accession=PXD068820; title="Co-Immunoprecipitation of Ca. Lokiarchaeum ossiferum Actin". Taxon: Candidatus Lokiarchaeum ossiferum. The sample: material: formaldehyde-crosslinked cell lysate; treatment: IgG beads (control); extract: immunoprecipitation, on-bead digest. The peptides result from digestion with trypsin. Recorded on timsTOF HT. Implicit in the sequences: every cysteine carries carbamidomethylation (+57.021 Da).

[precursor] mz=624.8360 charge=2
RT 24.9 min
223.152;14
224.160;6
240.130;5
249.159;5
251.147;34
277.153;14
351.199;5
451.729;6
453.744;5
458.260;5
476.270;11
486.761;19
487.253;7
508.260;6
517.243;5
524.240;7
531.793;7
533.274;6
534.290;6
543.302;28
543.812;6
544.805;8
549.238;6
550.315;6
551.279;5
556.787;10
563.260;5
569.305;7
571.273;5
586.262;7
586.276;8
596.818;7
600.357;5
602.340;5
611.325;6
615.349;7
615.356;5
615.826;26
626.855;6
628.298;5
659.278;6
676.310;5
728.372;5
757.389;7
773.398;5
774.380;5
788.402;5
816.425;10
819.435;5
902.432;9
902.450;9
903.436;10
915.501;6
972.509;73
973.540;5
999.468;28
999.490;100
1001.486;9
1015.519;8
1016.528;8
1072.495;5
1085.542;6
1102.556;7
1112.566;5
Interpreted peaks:
* 972.509 = y9+
* 543.302 = y10++
* 615.826 = precursor-H2O++
* 486.761 = y9++
* 277.153 = b2+
* 476.270 = y4+
* 903.436 = b8+ isotope
* 902.432 = b8+
* 1016.528 = b9+ isotope
* 1015.519 = b9+
* 1102.556 = b10+
* 508.260 = b9++
* 915.501 = y8+
* 451.729 = b8++
* 1085.542 = b10-NH3+
* 534.290 = y10-H2O++
* 458.260 = y4-H2O+
* 773.398 = b7+
* 249.159 = a2+
Ranked matches:
1. YIGPARDELSK (confidence 0.99)
Molecular formula: C55H89N15O18
Theoretical neutral mass: 1247.6510 Da
Precursor error: +5.2 ppm
Explained intensity: 38%
Bond coverage: 7 of 10
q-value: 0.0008
Source protein: Fructose-bisphosphate aldolase class 2 (NEF87_000622, A0ABY6HN82)
Location: 309-319
Stretches of unproven order: P4-D7